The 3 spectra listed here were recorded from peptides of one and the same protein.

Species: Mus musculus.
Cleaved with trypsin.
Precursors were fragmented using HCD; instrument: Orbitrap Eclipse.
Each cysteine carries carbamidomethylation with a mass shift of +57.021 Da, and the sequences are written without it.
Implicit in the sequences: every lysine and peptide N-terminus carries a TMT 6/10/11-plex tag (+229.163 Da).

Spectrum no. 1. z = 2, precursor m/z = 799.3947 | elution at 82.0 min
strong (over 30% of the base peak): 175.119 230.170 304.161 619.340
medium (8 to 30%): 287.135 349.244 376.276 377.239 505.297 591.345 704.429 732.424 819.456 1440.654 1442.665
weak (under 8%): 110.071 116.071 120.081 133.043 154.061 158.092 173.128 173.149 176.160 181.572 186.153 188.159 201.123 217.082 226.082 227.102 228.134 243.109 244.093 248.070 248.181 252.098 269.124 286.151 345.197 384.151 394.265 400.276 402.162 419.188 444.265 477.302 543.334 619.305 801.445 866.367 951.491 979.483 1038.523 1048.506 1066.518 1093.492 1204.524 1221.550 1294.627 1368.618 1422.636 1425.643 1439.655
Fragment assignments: 175.119 is y1 | 304.161 is y2 | 419.188 is y3 | 619.305 is y5 | 866.367 is y7 | 1093.492 is y9 | 1221.550 is y10 | 377.239 is b1 | 505.297 is b2 | 619.340 is b3 | 732.424 is b4 | 819.456 is b5 | 979.483 is b6 | 1066.518 is b7 | 1294.627 is b9 | 158.092 is y1-NH3 | 286.151 is y2-H2O | 287.135 is y2-NH3 | 402.162 is y3-NH3 | 1204.524 is y10-NH3 | 801.445 is b5-H2O | 1048.506 is b7-H2O | 349.244 is a1 | 477.302 is a2 | 591.345 is a3 | 704.429 is a4 | 951.491 is a6 | 1038.523 is a7 | 173.128 is internal LS-CO | 201.123 is internal LS | 228.134 is internal NL | 243.109 is internal QN | 248.070 is internal SC | 120.081 is Imm-F | 133.043 is Imm-C(cam) | 230.170 is tag ion
Peptide call: FQNLSCSLDER
P(correct): 0.99

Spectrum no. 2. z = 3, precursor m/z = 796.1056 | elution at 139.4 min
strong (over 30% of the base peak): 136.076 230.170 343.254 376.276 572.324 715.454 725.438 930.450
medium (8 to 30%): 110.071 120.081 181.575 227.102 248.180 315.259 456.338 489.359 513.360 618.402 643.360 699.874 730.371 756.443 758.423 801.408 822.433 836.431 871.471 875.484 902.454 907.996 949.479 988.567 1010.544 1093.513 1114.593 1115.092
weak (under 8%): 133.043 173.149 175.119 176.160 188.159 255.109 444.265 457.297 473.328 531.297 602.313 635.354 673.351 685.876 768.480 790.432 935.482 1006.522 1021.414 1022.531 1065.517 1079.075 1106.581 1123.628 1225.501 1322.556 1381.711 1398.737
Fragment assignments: 376.276 is y1 | 489.359 is y2 | 618.402 is y3 | 715.454 is y4 | 875.484 is y5 | 988.567 is y6 | 758.423 is y10++ | 907.996 is y13++ | 1022.531 is y15++ | 343.254 is b1 | 457.297 is b2 | 572.324 is b3 | 643.360 is b4 | 756.443 is b5 | 871.471 is b6 | 635.354 is b9++ | 1398.737 is b10 | 699.874 is b10++ | 836.431 is b12++ | 949.479 is b14++ | 1010.544 is b7-NH3 | 1123.628 is b8-NH3 | 1381.711 is b10-NH3 | 315.259 is a1 | 790.432 is precursor-NH3+++ | 227.102 is internal PE | 133.043 is Imm-C(cam) | 230.170 is tag ion
Peptide call: LNDALDRLEELCPELK
P(correct): 0.99

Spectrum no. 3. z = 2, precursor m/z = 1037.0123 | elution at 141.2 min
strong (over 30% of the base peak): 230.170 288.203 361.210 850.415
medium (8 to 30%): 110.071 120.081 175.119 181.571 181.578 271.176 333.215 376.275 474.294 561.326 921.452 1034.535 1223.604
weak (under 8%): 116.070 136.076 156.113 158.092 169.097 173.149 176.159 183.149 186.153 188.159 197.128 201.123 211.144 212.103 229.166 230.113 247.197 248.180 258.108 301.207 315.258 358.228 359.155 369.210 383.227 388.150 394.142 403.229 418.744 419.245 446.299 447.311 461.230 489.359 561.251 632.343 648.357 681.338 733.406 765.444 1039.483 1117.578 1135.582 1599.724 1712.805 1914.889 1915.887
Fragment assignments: 175.119 is y1 | 288.203 is y2 | 403.229 is y3 | 681.338 is y5 | 1039.483 is y8 | 1223.604 is y10 | 1599.724 is y14 | 1712.805 is y15 | 361.210 is b1 | 474.294 is b2 | 561.326 is b3 | 648.357 is b4 | 850.415 is b6 | 921.452 is b7 | 1034.535 is b8 | 1135.582 is b9 | 158.092 is y1-NH3 | 271.176 is y2-NH3 | 1117.578 is b9-H2O | 333.215 is a1 | 446.299 is a2 | 201.123 is internal IS | 212.103 is internal TQ-H2O | 230.113 is internal TQ | 258.108 is internal QE | 359.155 is internal TQE | 394.142 is internal FMD | 120.081 is Imm-F | 230.170 is tag ion
Peptide call: MISSSDAITQEFMDLR
P(correct): 0.99

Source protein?
Microtubule-actin cross-linking factor 1, isoforms 1/2/3/4 (Macf1, Q9QXZ0).